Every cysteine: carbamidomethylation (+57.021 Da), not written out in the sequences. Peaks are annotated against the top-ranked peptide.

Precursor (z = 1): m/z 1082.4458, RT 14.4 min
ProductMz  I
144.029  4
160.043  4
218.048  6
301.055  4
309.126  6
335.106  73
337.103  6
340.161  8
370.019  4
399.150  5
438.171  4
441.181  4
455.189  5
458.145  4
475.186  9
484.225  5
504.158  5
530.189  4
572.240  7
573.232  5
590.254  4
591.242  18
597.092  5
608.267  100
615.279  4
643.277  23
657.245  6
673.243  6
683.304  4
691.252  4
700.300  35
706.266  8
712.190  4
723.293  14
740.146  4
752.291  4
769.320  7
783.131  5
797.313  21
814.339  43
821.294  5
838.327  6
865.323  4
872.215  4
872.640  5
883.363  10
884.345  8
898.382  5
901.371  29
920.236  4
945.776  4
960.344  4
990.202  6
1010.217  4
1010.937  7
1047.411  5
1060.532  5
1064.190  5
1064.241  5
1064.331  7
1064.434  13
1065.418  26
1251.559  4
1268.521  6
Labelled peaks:
ion	m/z
y6	608.267
y7	723.293
y8	838.327
b4	475.186
b5	572.240
b6	643.277
b7	700.300
b8	814.339
b9	901.371
y6-H2O	590.254
y6-NH3	591.242
y7-NH3	706.266
y8-NH3	821.294
b8-NH3	797.313
b9-H2O	883.363
b9-NH3	884.345
a6	615.279
precursor-H2O	1064.434
precursor-NH3	1065.418
int(PAGN)	340.161
int(DDPA)	399.150
Best match: IMDDPAGNSY (prob. 0.99)
Mods: none
Bonds covered: 8 of 9

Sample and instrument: Source organism: Homo sapiens. Recorded for this sample: strain: A375; material: melanoma cells; genotype: wild type; extract: MHC class I immunopeptides (mild acid elution); method: Orbitrap Astral, data dependent acquisition. Enzyme field: none; sample not digested. Frag. method: HCD.